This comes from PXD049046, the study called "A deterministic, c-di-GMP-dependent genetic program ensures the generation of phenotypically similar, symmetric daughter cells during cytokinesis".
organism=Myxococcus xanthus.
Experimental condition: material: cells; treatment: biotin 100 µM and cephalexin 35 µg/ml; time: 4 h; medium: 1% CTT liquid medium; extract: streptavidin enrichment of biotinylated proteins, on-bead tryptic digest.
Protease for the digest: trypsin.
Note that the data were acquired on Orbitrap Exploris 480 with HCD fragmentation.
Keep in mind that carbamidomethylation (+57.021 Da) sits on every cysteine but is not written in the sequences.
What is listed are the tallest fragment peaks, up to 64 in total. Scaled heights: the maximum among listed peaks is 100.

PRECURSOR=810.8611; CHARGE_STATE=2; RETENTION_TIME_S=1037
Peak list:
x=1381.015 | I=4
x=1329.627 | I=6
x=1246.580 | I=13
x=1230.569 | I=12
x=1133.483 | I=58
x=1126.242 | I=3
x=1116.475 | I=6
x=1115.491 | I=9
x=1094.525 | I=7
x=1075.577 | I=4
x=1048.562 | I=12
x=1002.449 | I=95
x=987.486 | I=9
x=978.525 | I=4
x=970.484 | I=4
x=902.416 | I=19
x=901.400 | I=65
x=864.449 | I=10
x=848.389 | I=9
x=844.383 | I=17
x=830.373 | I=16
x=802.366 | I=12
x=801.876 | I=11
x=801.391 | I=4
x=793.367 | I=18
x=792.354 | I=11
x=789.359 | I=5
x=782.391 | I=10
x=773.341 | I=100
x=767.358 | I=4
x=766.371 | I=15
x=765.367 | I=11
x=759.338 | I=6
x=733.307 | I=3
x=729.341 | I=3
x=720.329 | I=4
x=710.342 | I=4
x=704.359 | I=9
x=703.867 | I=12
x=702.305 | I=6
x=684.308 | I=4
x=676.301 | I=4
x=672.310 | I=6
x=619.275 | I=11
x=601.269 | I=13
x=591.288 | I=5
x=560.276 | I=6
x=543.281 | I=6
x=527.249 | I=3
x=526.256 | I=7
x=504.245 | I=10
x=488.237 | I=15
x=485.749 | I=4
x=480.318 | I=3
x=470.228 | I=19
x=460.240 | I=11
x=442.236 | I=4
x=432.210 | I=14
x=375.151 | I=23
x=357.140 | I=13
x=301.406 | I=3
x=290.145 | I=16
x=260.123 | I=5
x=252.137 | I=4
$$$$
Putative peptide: TGTDLMTGAPGDVDDR 0.99
Elemental formula: C64H105N19O28S | Theoretical neutral mass: 1619.7097 Da | Error: -1.3 ppm | Bond coverage: 11 of 15 | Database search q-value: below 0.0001 | Neutral mass: 1619.708 Da | Order taken from the database: T1-T3, V13-D14, D15-R16
Assigned peaks: b3 260.12, y2 290.15, b4-H2O 357.14, b4 375.15, a5 460.24, b5-H2O 470.23, b5 488.24, y4 504.25, b6-H2O 601.27, b6 619.28, y13-H2O 2+ 672.31, y6 676.30, b7-H2O 702.31, b7 720.33, b8-H2O 759.34, y7 773.34, b9-H2O 830.37, y8 844.38, b9 848.39, y9 901.40, b11 1002.45, y11-H2O 1115.49, y11-NH3 1116.48, y11 1133.48, y12 1246.58